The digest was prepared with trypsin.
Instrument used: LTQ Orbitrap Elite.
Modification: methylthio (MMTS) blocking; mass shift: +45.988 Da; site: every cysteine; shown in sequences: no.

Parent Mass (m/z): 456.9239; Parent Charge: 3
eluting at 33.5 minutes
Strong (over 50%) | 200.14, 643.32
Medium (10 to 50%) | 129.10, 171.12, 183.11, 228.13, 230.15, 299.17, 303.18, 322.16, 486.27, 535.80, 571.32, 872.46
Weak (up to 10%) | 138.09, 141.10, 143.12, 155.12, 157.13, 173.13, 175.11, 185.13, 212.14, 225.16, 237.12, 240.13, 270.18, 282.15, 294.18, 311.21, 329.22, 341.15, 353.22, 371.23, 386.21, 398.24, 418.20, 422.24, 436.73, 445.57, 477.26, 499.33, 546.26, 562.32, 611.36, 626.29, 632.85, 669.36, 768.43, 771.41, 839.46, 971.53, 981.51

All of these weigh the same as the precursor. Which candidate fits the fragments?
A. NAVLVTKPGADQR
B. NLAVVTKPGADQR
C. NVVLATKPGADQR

Option B.

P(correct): 0.99
Peaks accounted for:
| m/z | ion |
|---|---|
| 643.32 | y6 |
| 200.14 | a2 |
| 303.18 | y2 |
| 228.13 | b2 |
| 230.15 | int(TK) |
| 571.32 | y11 2+ |
| 299.17 | b3 |
| 872.46 | y8 |
| 486.27 | y9 2+ |
| 535.80 | y10 2+ |
| 322.16 | y6 2+ |
| 386.21 | y7 2+ |
| 436.73 | y8 2+ |
| 771.41 | y7 |
| 270.18 | int(AVV) |
| 371.23 | int(AVVT) |
| 971.53 | y9 |
| 546.26 | y5 |
| 282.15 | b3-NH3 |
| 329.22 | int(VTK) |
| 341.15 | int(PGAD) |
| 398.24 | b4 |
| 311.21 | int(VTK-H2O) |
| 626.29 | y6-NH3 |
| 562.32 | y11-H2O 2+ |
| 477.26 | y9-H2O 2+ |
| 418.20 | y3 |